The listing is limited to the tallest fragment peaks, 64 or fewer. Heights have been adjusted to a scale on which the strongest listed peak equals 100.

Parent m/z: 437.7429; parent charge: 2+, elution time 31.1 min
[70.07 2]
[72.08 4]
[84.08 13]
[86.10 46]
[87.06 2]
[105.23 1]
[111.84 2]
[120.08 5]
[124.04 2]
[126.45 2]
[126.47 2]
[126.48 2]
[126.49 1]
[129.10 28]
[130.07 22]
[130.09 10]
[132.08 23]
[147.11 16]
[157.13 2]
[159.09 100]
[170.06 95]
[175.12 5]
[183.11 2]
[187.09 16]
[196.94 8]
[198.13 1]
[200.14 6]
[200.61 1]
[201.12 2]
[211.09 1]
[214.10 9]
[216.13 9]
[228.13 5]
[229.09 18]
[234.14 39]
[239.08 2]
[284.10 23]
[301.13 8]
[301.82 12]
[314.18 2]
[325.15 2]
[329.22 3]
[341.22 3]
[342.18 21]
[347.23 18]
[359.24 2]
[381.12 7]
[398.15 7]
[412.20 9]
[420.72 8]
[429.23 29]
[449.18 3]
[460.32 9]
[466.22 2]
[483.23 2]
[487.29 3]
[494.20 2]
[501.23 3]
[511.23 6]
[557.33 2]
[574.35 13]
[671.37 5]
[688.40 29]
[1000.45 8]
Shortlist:
1. WNNLLSK, probability 0.99
Elemental formula: C40H63N11O11; Precursor error: +0.5 ppm; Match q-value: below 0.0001; Species: Sordaria macrospora; Observed mass: 873.471 Da
Assigned peaks:
159.09  W immonium
86.10  L/I immonium
234.14  y2
688.40  y6
429.23  precursor-NH3 2+
129.10  y1-H2O
284.10  b2-NH3
342.18  internal NNL
347.23  y3
229.09  internal NN
147.11  y1
574.35  y5
84.08  K-NH3 immonium
130.09  y1-NH3
216.13  y2-H2O
460.32  y4
301.13  b2
398.15  b3-NH3
200.14  internal NL-CO
511.23  b4-NH3
671.37  y6-NH3
228.13  internal NL
341.22  internal NLL
329.22  y3-H2O
183.11  internal LS-H2O
201.12  internal LS
557.33  y5-NH3
87.06  N immonium

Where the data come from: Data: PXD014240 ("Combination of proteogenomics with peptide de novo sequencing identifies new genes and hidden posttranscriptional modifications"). Sample species: Sordaria macrospora. Conditions of this sample: strain: R19027 (wild type); genotype: wild type; genome: PRJNA391581; material: mycelium; time: 7 days; medium: BMM liquid medium; method: trypsin digestion, pH 8. The protease used was trypsin.